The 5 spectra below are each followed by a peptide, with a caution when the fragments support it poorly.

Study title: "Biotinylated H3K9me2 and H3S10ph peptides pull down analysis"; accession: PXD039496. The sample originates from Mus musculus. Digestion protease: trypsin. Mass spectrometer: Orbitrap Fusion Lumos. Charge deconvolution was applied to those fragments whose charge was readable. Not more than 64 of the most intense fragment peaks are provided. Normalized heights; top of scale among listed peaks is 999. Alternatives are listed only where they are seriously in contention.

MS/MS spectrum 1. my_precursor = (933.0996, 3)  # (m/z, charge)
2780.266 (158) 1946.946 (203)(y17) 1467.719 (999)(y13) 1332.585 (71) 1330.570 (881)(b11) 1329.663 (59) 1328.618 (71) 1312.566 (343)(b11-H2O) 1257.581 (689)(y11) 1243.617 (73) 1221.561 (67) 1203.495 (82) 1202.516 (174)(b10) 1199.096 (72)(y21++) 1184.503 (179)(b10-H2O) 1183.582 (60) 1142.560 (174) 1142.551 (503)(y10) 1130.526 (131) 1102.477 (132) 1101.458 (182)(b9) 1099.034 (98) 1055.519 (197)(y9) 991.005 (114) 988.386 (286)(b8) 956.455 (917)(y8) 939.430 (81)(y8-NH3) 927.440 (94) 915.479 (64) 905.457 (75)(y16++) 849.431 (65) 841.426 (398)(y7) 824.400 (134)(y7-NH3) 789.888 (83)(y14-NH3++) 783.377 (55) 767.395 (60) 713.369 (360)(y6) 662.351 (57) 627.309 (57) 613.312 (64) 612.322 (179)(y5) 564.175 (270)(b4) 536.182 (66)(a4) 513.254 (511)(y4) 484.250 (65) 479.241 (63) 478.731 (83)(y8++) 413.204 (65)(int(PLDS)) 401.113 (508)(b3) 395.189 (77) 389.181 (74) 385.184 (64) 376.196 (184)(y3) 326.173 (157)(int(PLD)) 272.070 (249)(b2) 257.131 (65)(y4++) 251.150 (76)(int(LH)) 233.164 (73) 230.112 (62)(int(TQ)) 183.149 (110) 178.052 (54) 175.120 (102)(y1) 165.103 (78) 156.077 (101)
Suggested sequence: C(cam)Q(-nh3)EYSSLHLTQPLDSVDQTVHNSR [75%]

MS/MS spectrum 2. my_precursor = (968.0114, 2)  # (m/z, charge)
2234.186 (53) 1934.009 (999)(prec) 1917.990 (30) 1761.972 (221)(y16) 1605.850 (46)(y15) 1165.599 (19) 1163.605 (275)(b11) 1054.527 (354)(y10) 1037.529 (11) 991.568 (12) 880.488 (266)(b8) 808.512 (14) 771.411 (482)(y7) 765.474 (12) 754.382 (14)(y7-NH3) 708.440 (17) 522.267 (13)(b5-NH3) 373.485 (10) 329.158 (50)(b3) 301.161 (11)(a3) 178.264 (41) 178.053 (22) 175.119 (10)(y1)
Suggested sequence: GDRPIILDPADPTNNLGR selected as M+1 [90%]
Modifications: none
Calculated monoisotopic mass: 1933.0017 Da
Matched intensity: 92%
From protein: 2'-5'-oligoadenylate synthase-like protein 2 (Oasl2, Q9Z2F2)
Order not fixed by the main ion series: G1-D2, P4-D8, P9-D11, P12-G17

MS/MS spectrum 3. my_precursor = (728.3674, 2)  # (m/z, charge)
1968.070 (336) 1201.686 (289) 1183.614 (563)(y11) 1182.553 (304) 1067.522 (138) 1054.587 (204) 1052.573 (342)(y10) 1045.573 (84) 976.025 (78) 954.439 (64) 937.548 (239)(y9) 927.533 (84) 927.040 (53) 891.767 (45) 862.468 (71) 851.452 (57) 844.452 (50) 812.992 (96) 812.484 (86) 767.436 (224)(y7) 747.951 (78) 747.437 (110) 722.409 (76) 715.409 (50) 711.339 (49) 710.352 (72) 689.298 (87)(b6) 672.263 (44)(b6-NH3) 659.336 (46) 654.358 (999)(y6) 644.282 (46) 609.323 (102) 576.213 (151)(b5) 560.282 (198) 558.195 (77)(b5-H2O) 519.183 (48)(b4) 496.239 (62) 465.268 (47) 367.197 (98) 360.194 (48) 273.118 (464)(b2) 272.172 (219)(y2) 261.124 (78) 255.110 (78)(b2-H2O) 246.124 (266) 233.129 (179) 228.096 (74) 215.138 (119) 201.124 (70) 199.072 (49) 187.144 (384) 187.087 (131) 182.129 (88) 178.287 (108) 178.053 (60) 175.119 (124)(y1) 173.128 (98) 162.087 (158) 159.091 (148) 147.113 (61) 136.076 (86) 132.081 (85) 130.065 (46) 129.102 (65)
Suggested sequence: (cam)-SQMDGLIPGVEPR [65%]

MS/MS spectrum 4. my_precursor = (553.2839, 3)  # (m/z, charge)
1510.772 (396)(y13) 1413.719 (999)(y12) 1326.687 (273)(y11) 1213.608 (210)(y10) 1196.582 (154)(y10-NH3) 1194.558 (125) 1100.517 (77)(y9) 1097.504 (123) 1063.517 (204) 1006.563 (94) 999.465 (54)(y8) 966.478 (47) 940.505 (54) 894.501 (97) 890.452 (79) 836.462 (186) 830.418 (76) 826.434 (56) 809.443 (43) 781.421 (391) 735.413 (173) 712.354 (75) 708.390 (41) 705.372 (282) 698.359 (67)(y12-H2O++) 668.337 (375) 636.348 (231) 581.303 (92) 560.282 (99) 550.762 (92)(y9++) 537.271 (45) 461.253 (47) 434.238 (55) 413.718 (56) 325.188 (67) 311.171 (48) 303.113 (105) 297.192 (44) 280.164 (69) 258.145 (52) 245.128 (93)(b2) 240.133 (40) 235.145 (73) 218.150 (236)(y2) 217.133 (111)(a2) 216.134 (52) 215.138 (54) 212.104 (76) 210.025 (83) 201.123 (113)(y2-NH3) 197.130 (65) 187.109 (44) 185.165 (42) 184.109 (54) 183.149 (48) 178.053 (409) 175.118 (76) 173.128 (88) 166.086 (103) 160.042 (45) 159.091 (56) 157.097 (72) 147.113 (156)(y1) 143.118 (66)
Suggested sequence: FPSLLTH(cam)NENMVAK [50%]; alternatively FPSLLTHNE(cam)NMVAK [15%]
Positional isomers that this scan does not fully resolve.

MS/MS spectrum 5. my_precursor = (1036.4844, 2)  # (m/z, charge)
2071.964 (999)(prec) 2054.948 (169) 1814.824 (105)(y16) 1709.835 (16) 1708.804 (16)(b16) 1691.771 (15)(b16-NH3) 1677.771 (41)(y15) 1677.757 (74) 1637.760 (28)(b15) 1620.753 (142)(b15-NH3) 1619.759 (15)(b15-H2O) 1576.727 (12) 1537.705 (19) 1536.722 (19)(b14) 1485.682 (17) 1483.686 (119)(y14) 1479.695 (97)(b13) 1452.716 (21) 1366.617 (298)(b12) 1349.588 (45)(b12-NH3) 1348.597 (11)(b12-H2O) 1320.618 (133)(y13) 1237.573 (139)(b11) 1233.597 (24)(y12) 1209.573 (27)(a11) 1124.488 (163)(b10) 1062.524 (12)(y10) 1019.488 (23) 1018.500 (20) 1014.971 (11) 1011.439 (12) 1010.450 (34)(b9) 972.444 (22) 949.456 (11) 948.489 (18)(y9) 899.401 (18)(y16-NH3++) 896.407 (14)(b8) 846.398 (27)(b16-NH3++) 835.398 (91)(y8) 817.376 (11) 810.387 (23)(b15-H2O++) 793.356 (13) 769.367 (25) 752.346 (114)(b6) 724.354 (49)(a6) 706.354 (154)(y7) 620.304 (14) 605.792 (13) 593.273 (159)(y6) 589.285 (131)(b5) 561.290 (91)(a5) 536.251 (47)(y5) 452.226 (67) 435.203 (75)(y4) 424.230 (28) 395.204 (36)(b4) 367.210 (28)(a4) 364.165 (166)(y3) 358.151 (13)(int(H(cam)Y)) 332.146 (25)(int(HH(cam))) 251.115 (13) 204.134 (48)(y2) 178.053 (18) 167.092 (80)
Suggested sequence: TGVHH(cam)YSGNNIELGTAC(cam)GK [35%]; alternatively TGVH(cam)HYSGNNIELGTAC(cam)GK [30%]; alternatively (cam)-TGVHHYSGNNIELGTAC(cam)GK [10%]
Positional isomers that this scan does not fully resolve.